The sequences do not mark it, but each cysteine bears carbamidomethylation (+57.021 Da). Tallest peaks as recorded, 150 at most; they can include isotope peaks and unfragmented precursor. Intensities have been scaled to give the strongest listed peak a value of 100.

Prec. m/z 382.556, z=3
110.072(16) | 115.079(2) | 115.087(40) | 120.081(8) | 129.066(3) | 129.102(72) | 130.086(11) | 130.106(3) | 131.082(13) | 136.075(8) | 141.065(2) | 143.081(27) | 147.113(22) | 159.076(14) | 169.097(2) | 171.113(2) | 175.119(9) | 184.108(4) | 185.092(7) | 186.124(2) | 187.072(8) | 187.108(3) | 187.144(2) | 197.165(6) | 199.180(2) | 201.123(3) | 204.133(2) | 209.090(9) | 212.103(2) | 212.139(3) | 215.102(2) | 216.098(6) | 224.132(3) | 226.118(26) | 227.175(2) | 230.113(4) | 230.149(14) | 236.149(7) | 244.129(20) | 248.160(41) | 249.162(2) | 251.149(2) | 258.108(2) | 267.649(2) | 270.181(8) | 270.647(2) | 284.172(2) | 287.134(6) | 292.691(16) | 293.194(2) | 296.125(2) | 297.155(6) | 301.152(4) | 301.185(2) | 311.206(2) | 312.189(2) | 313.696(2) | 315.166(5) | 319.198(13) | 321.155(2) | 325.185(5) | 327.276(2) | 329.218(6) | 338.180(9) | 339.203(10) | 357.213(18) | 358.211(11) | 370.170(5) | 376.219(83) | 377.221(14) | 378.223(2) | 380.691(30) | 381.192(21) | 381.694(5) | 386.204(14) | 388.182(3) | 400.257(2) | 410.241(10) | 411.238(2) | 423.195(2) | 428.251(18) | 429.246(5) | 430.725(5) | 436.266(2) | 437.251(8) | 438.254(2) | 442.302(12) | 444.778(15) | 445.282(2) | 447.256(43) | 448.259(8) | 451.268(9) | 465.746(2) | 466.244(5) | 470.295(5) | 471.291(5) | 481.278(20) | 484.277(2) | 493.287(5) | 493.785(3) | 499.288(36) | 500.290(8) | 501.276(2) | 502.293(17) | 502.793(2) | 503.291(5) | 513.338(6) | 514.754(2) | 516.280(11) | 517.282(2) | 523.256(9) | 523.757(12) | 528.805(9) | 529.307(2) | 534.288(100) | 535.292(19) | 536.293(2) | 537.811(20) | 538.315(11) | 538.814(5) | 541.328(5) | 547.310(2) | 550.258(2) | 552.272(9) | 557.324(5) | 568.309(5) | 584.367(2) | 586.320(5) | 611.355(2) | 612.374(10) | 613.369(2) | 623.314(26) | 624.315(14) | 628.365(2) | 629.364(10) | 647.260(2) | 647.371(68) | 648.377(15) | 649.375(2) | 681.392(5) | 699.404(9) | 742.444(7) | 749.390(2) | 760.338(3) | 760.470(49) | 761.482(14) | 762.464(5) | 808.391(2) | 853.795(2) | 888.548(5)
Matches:
  AADKLLSAGATK (confidence 99%)
Formula: C49H88N14O17
Explained intensity: 67%
Bond coverage: 11 of 11
Protein: Ribose-phosphate pyrophosphokinase 2 (PRPS2, P11908)
Residues: 232-243
Organism: Homo sapiens
Precursor neutral mass: 1144.646 Da
Stretches of unproven order: none
Fragment ions: 534.288 y6; 376.219 y4; 129.102 y1-H2O; 647.371 y7; 447.256 y5; 248.160 y2; 115.087 a2; 499.288 b5; 143.081 b2; 147.113 y1; 537.811 y11 2+; 244.129 int. DK; 481.278 b5-H2O; 535.292 y6 M+1; 428.251 int. ADKL; 357.213 int. DKL; 502.293 y10 2+; 648.377 y7 M+1; 444.778 y9 2+; 159.076 int. SA; 377.221 y4 M+1; 386.204 b4; 230.149 y2-H2O; 131.082 int. SA-CO; 319.198 y3; 442.302 int. KLLS; 130.086 y1-NH3; 516.280 y6-H2O; 538.315 y11 2+ M+1; 358.211 y4-H2O; 612.374 b6; 629.364 y7-H2O; 528.805 y11-H2O 2+; 699.404 b7; 187.072 int. AD; 448.259 y5 M+1; 500.290 b5 M+1; 742.444 y8-H2O; 185.092 b4-NH3 2+; 287.134 int. SAGA; 216.098 int. SAG; 429.246 y5-H2O; 538.814 y11 2+ M+2; 471.291 a5; 315.166 int. ADK; 493.287 y10-H2O 2+; 470.295 int. DKLL; 681.392 b7-H2O; 888.548 y9; 230.113 a3; 301.152 int. AGAT; 201.123 int. LS; 129.066 int. AG; 224.132 y5 2+; 130.106 y1-H2O M+1; 493.785 y10-H2O 2+ M+1; 502.793 y10 2+ M+1; 536.293 y6 M+2; 249.162 y2 M+1; 199.180 int. LL-CO; 258.108 b3; 378.223 y4 M+2; 517.282 y6-H2O M+1; 445.282 y9 2+ M+1; 529.307 y11-H2O 2+ M+1; 649.375 y7 M+2; 301.185 y3-H2O; 141.065 int. SA-H2O; 436.266 y9-NH3 2+; 227.175 int. LL; 267.649 y6 2+

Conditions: organism=Homo sapiens. Spectra were acquired by HCD fragmentation.